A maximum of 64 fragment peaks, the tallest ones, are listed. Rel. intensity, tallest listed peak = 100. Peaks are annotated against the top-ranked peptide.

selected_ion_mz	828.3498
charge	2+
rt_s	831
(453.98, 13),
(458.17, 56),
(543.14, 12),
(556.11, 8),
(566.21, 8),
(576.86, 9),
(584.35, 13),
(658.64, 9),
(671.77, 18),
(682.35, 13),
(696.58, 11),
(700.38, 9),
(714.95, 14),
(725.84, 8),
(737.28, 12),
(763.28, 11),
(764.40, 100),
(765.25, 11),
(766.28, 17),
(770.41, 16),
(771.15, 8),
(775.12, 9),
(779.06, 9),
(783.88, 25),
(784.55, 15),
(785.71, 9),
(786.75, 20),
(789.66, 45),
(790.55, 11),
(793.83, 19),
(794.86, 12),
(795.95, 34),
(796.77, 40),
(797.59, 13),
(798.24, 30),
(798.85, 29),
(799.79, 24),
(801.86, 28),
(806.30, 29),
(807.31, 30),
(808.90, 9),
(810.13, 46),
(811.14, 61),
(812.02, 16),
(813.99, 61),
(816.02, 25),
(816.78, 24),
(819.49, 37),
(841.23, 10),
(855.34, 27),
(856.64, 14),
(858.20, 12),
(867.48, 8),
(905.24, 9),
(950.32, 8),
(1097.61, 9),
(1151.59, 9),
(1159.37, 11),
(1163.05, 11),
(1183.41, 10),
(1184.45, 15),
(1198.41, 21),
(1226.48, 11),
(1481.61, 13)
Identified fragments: 458.17 y4, 798.24 y8, 819.49 parent-H2O++, 841.23 b10-NH3, 855.34 y9, 858.20 b10, 1198.41 b14, 1226.48 y13, 1481.61 b17
Interpretation: GEAGDEGNAGPDGAPGER [0.90]
PTMs: none | Chemical formula: C64H98N22O30 | Monoisotopic mass: 1654.6819 Da | Mass error: +1.9 ppm | Intensity explained: 17% | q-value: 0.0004 | Protein match: Collagen alpha-1(VI) chain (Col6a1, Q04857) | Protein positions: 406-423 | Precursor neutral mass: 1654.685 Da | Order taken from the database: G1-D5, E6-A9, P11-A14, P15-E17

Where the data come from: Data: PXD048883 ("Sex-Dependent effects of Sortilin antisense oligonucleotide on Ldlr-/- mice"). The sample was taken from Mus musculus. Sample details: material: aortic arch; genotype: Ldlr knockout; medium: high-fat diet; time: 15 weeks of treatment; treatment: control antisense oligonucleotide (ASO-CT). Digestion enzyme: trypsin. Instrument used: Orbitrap Fusion Lumos. Fragmentation used: CID. Fragment m/z values are accurate only to about 0.5.